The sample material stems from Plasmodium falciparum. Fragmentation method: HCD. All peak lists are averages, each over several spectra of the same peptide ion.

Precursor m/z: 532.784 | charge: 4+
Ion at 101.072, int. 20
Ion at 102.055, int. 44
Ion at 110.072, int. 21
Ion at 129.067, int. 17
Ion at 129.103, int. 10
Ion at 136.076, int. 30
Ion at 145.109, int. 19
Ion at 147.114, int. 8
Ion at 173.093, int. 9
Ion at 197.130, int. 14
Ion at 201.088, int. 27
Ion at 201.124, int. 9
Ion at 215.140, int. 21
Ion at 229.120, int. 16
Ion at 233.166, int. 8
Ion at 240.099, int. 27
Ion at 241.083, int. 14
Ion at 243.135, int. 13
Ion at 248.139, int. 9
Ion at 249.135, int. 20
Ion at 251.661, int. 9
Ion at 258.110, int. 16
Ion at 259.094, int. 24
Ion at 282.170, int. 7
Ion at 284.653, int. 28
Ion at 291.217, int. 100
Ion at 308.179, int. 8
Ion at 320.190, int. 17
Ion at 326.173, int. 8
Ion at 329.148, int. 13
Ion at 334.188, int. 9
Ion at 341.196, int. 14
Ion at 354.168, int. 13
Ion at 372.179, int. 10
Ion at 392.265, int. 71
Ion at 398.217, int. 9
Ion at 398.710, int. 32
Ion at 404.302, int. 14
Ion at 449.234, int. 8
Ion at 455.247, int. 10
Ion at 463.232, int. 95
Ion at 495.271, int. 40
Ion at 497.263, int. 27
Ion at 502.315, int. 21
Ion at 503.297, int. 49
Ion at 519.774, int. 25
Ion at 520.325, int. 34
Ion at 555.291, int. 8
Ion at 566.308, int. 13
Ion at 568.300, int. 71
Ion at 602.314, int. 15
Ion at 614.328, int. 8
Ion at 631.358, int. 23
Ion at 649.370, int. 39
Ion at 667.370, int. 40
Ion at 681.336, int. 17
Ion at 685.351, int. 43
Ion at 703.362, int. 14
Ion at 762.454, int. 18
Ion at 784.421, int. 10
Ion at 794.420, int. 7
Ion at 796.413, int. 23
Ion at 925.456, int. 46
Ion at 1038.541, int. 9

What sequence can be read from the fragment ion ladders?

Precursor neutral mass is 2127.107 Da (m/z 532.784, charge state 4+).

y series, read from the C-terminus, starting from water plus a proton (19.018):
y1 291.217: +272.199 = K(+144.10)
y2 392.265: +101.048 = T
y3 520.325: +128.060 = Q
y4 649.370: +129.045 = E
y5 762.454: +113.084 = L/I
What remains between the final y ion and the whole peptide (MH+)? 1365.66 = a gap, left open

b ions, from the N-terminus, starting at a proton (1.007):
b1 282.170: +281.163 = H with the terminal +144.10
b3 497.263: +215.093 = maybe N + T, or Q + S; order not shown
b4 568.300: +71.037 = A
b5 667.370: +99.070 = V
b6 796.413: +129.043 = E
b7 925.456: +129.043 = E
b8 1038.541: +113.085 = L/I

b 1038.541 plus y 762.454 differs from the neutral mass plus two protons by 328.13 = a gap, left open

The steps fix (itraq4)-H<215.093>AVEEL<328.13>LEQTK(itraq4), where a mass stands for residues that they leave open. Read L as L or I.

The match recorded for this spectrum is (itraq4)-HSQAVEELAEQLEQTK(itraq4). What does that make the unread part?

The gap of 215.093 is SQ, calculated 215.091.
The gap of 328.13 is AEQ, calculated 328.138.
The whole peptide comes to 2127.105 Da, against 2127.107 measured.

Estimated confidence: confident, 99%
Ions assigned: y1 291.217, y2 392.265, y3 520.325, y4 649.370, y5 762.454, b1 282.170, b3 497.263, b3(2+) 249.135, b4 568.300, b4(2+) 284.653, b5 667.370, b5(2+) 334.188, b6 796.413, b6(2+) 398.710, b7 925.456, b7(2+) 463.232, b8 1038.541, b8(2+) 519.774, b9(2+) 555.291, y3-H2O 502.315, y3-NH3 503.297, y3-H2O(2+) 251.661, y4-H2O 631.358, internal AE-CO 173.093, internal AE 201.088, internal VE-CO 201.124, internal EL-CO 215.140, internal VE 229.120, internal EQ-H2O 240.099, internal EE-H2O 241.083, internal EL 243.135, internal EQ 258.110, internal EE 259.094, internal AEQ 329.148, internal EEL-H2O 354.168, internal EEL 372.179, immonium Q 101.072, immonium E 102.055, immonium H 110.072, tag ion 145.109